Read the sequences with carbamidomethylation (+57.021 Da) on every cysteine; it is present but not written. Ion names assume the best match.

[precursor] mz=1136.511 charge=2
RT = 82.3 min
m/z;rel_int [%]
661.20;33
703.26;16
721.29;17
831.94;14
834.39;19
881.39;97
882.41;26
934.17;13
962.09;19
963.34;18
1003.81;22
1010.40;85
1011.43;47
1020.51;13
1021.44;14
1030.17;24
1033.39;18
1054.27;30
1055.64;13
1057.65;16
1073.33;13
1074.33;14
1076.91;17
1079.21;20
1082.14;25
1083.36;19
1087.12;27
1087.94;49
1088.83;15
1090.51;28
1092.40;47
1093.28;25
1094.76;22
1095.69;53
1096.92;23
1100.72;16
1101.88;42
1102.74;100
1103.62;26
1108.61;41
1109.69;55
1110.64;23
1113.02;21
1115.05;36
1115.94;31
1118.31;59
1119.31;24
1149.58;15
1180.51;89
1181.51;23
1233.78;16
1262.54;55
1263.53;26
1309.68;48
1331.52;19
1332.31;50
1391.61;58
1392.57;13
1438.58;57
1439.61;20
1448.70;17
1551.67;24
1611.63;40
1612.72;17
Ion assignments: 661.20 is y5, 703.26 is b6-H2O, 721.29 is b6, 834.39 is b7, 881.39 is y7, 882.41 is y7 13C, 962.09 is y16++, 1010.40 is y8, 1011.43 is y8 13C, 1074.33 is b9-H2O, 1092.40 is b9, 1093.28 is b9 13C, 1149.58 is b10, 1180.51 is y10, 1181.51 is y10 13C, 1262.54 is b11, 1263.53 is b11 13C, 1309.68 is y11, 1391.61 is b12, 1392.57 is b12 13C, 1438.58 is y12, 1439.61 is y12 13C, 1448.70 is b13, 1551.67 is y13, 1611.63 is b14, 1612.72 is b14 13C
Shortlist:
1. GYELEEIEEGIEGYDELER (confidence 0.99)
Monoisotopic mass: 2271.0067 Da
Explained intensity: 47%
Neutral mass: 2271.007 Da
Order not shown by the fragments: G1-E3, L4-E6, D15-R19

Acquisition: Proteolytic enzyme: trypsin. Fragmentation was done with CID. Expect fragment mass errors of up to 0.5 m/z.